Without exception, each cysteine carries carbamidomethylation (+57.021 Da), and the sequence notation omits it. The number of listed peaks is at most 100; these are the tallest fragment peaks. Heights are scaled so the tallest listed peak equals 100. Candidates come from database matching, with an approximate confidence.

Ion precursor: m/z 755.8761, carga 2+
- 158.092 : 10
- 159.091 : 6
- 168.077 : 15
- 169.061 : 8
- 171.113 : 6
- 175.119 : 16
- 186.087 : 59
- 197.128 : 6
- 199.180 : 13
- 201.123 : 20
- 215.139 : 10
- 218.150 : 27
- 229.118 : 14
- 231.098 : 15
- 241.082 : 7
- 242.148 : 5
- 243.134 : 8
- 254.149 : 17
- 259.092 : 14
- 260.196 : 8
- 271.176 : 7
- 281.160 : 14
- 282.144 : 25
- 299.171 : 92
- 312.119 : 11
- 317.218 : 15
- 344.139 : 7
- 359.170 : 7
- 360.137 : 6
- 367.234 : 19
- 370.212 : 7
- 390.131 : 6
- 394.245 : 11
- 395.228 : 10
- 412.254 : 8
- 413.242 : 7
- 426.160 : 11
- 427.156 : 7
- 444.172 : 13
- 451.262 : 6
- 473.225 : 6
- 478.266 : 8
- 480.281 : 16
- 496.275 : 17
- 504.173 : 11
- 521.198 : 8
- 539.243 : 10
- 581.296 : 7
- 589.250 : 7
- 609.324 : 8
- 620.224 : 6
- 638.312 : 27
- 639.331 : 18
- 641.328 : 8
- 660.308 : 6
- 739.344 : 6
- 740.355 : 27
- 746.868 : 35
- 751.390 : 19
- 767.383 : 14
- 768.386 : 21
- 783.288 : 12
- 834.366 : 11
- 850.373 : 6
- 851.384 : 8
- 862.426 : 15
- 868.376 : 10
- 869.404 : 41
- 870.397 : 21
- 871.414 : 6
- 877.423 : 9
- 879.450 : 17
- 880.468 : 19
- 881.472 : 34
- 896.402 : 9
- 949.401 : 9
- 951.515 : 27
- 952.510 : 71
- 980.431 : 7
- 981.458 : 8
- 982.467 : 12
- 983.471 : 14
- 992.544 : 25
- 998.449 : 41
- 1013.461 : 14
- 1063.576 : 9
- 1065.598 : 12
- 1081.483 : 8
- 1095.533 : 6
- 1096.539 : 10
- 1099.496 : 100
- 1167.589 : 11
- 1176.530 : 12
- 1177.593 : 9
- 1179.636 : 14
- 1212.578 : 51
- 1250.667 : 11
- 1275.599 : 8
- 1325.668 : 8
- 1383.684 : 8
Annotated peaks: [(218.15, "y2"), (317.22, "y3"), (480.28, "y4"), (609.32, "y5"), (869.40, "y7"), (998.45, "y8"), (1099.50, "y9"), (1212.58, "y10"), (1325.67, "y11"), (186.09, "b2"), (299.17, "b3"), (412.25, "b4"), (201.12, "y2-NH3"), (980.43, "y8-H2O"), (1081.48, "y9-H2O"), (168.08, "b2-H2O"), (169.06, "b2-NH3"), (281.16, "b3-H2O"), (282.14, "b3-NH3"), (394.25, "b4-H2O"), (395.23, "b4-NH3"), (496.28, "b5-NH3"), (1013.46, "b9-H2O"), (1176.53, "b10-H2O"), (1275.60, "b11-H2O"), (158.09, "a2"), (271.18, "a3"), (746.87, "parent-H2O++"), (171.11, "GI internal"), (197.13, "IT-H2O internal"), (215.14, "IT internal"), (231.10, "TE internal"), (360.14, "TEE internal"), (390.13, "EEM internal"), (473.23, "ITEE internal")]
Candidate: QGIITEEMEYVAK (secure, 99%)
Precursor mass error: -0.6 ppm | Cleavages seen: 9 of 12 | Protein: Phosphomethylpyrimidine synthase (thiC, O67259) | Position in protein: 24-36 | Observed mass: 1509.738 Da | Order not shown by the fragments: Q1-G2, E7-M8, A12-K13
Probably co-isolated: EEANIALQGMYLR (2+), giving y1 175.12, b2 259.09, b4 444.17, y5 639.33, y6 767.38, y7 880.47

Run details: Organism of origin: Aquifex aeolicus. The protease used was trypsin. Instrument = Q Exactive; fragmentation = HCD.